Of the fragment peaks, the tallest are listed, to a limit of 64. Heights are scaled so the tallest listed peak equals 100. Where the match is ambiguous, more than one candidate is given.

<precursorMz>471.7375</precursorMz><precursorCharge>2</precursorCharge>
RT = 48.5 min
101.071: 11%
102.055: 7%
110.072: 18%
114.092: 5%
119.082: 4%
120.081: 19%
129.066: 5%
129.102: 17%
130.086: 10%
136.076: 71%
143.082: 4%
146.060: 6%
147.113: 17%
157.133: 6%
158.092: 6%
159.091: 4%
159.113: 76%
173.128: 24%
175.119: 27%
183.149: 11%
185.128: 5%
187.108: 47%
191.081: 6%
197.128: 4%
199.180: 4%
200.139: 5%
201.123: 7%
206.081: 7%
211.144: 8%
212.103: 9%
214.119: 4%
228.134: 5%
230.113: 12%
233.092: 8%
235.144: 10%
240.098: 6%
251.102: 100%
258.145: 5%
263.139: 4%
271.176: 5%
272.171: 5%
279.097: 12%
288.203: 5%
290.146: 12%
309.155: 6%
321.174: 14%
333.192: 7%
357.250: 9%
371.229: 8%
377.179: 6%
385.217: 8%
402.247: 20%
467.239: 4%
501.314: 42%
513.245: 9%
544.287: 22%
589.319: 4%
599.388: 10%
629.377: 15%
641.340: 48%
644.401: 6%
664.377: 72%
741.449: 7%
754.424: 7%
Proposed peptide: DYYVNIR
Match probability: 99%
PTMs: none
Chemical formula: C43H63N11O13
Precursor mass error: -0.2 ppm
Bond coverage: 5 of 6
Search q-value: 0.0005
Species: Drosophila melanogaster
Neutral mass: 941.460 Da
Fragment ions: 175.12 is y1 | 288.20 is y2 | 402.25 is y3 | 501.31 is y4 | 664.38 is y5 | 279.10 is b2 | 158.09 is y1-NH3 | 271.18 is y2-NH3 | 385.22 is y3-NH3 | 251.10 is a2 | 377.18 is internal YVN | 136.08 is Imm-Y

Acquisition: Sample from Drosophila melanogaster. Digest: trypsin. Spectra from Q Exactive, fragmentation method HCD.